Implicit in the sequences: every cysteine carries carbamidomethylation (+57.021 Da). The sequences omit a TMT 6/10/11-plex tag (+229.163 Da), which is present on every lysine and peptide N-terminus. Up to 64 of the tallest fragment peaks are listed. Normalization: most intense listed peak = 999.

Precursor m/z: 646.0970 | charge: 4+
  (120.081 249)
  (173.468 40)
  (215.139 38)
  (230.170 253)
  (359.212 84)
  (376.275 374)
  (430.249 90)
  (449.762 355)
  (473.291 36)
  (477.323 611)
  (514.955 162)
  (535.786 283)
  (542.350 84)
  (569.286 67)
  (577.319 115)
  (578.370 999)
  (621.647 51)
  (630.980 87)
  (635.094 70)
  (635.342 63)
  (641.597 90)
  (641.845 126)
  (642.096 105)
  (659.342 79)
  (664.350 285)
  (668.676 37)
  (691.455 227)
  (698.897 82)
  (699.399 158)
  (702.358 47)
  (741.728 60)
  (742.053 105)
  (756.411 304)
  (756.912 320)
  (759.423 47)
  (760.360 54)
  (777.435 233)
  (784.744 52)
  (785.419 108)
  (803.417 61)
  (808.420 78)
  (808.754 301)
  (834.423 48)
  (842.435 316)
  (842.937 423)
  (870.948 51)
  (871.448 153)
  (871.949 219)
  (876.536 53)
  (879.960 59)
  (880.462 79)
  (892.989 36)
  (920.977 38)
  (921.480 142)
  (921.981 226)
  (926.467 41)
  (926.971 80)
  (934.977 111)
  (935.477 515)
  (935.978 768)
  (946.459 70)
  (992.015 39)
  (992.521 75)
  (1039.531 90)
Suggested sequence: no reliable match

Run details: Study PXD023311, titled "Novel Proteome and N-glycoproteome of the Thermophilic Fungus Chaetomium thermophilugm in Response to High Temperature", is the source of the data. The sample under study is from Thermochaetoides thermophila. Sample conditions: strain: CGMCC 3.17990; material: mycelium; medium: CCM medium; time: 3 days growth; temperature: 30, 50 and 55 °C mixed in one TMT set; fraction: 1. Protein digestion was performed with trypsin. How were the spectra acquired? On Q Exactive Plus, using HCD.